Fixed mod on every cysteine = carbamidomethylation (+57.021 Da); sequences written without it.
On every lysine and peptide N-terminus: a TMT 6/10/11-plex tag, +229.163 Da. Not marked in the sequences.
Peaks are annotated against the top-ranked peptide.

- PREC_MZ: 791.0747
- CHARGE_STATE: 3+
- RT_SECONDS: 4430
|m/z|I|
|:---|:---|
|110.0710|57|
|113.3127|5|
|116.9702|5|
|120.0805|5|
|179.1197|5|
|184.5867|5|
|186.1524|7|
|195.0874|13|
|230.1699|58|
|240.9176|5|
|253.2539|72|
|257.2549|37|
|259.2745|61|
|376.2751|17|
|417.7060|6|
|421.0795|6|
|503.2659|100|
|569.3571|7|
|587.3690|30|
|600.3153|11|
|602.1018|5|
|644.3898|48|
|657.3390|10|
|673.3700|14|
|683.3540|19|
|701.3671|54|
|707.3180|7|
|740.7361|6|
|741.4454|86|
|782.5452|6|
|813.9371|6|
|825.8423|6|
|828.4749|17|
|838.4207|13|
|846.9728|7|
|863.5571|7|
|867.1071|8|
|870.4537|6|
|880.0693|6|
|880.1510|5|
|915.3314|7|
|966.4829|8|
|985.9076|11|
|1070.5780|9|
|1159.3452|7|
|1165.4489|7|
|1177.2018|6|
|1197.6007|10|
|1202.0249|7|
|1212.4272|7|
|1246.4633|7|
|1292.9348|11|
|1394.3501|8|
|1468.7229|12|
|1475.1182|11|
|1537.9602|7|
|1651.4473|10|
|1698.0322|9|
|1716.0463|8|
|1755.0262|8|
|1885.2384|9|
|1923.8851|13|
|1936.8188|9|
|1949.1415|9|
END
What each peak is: 110.0710 (imm H), 120.0805 (imm F), 195.0874 (internal HG), 230.1699 (tag ion), 376.2751 (y_1), 503.2659 (b_3), 569.3571 (y_3-H2O), 587.3690 (y_3), 600.3153 (b_4), 644.3898 (y_4), 673.3700 (a_5), 683.3540 (b_5-H2O), 701.3671 (b_5), 741.4454 (y_5), 828.4749 (y_6), 838.4207 (b_6), 966.4829 (b_8), 1070.5780 (y_8)
Best hit: SADPTHGATSFNQSPGPNK
Estimated probability: 99%
Modifications: only the fixed ones
Formula: C96[13C]8H161N27[15N]2O34
Calculated mass: 2370.1970 Da
Mass error: +2.2 ppm
Explained intensity: 54%
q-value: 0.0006
Source protein: Cell wall hydrolase SleB domain-containing protein (MGAL_10B075884, A0A8B6GPE0)
Location: 98-116
Observed mass: 2370.202 Da
Order not fixed by the main ion series: S1-D3, G7-A8, T9-F11, N12-Q13, P17-N18

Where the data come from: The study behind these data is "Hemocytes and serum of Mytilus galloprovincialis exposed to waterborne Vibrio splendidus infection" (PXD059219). Material from Mytilus galloprovincialis was analysed. The digest was prepared with trypsin. Measured on LTQ Orbitrap Elite.